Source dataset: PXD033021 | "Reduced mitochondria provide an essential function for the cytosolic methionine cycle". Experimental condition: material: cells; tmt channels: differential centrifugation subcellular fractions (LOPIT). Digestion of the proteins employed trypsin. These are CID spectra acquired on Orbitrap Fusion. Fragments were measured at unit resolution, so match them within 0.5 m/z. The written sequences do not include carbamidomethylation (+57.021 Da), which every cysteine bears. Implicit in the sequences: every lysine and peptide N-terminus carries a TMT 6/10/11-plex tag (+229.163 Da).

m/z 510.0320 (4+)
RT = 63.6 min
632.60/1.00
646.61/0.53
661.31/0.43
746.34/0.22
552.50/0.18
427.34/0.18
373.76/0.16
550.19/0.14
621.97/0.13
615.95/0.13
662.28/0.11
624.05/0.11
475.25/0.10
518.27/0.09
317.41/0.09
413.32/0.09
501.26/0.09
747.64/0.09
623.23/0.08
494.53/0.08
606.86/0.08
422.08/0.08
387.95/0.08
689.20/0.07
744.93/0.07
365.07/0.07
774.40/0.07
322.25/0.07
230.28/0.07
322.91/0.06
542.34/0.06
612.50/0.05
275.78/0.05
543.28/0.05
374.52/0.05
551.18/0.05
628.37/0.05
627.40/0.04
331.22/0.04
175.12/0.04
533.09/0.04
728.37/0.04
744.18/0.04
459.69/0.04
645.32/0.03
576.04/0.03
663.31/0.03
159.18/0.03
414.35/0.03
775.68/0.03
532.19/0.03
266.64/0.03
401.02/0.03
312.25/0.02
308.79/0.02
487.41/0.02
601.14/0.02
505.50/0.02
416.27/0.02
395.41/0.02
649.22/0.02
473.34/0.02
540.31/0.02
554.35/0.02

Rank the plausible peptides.
MNWICKPVHTHR
Confidence in the match: 99%

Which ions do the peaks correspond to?
632.60: y8 2+, 646.61: b6 2+, 661.31: b3, 746.34: y6, 552.50: y7 2+, 373.76: y6 2+, 550.19: y4, 621.97: b11 3+, 662.28: b3 isotope, 475.25: b2, 413.32: y3, 774.40: b4, 551.18: y4 isotope, 175.12: y1, 414.35: y3 isotope, 312.25: y2

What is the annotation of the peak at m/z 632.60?
That's y8 2+ at m/z 632.60, in other words the last 8 residues (CKPVHTHR), charge 2+.

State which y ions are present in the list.
y1, y2, y3, y4, y6, y7 and y8.

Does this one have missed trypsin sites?
The peptide contains none.

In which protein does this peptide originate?
Ribosomal protein L15 (PAPYR_7334, A0ABQ8UDB3), residues 146 to 157.